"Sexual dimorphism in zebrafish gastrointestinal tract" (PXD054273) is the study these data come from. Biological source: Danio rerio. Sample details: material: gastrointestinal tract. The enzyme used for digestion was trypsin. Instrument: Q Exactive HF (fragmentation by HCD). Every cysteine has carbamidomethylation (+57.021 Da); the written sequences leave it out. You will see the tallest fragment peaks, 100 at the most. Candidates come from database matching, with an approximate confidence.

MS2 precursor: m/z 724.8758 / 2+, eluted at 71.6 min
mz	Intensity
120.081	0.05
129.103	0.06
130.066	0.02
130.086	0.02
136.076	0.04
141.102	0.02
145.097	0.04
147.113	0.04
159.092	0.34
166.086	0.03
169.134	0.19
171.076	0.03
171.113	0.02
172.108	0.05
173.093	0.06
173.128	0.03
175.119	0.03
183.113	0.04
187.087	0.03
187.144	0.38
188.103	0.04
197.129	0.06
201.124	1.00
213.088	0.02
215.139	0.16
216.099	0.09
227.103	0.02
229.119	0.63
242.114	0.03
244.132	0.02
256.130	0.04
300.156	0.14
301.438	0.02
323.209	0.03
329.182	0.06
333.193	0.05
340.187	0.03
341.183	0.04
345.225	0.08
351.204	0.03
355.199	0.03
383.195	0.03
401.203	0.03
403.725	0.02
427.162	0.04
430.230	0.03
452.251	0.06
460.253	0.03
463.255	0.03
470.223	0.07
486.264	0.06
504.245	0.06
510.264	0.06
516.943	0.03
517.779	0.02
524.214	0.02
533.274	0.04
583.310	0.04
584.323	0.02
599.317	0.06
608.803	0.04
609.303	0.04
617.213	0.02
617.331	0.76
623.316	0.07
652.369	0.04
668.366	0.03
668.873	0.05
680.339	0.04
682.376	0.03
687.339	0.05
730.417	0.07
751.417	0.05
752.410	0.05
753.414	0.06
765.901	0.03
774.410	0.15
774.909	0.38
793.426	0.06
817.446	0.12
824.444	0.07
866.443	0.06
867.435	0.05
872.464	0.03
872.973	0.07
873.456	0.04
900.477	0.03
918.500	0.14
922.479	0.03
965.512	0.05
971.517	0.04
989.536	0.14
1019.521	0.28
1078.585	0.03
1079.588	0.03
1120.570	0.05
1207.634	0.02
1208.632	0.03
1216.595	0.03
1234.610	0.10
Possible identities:
* TLNTPELFAEWK (confidence 99%)
Matched intensity: 25%
Backbone bonds with an ion: 8 of 11
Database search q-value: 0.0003
From protein: Aspartate aminotransferase (got1, Q7ZUW8)
Protein positions: 307-318
Peptide ends: one end was not made by the enzyme
Ions assigned: 187.144 (a2) | 159.092 (W immonium) | 1019.521 (y8) | 215.139 (b2) | 1234.610 (y10) | 129.103 (y1-H2O) | 329.182 (b3) | 197.129 (b2-H2O) | 793.426 (y6) | 510.264 (y8++) | 333.193 (y2) | 120.081 (F immonium) | 687.339 (PELFAE internal) | 1120.570 (y9) | 680.339 (y5) | 533.274 (y4) | 609.303 (y10-NH3++) | 608.803 (y10-H2O++) | 147.113 (y1) | 340.187 (PEL internal) | 1216.595 (y10-H2O) | 430.230 (b4) | 130.086 (y1-NH3)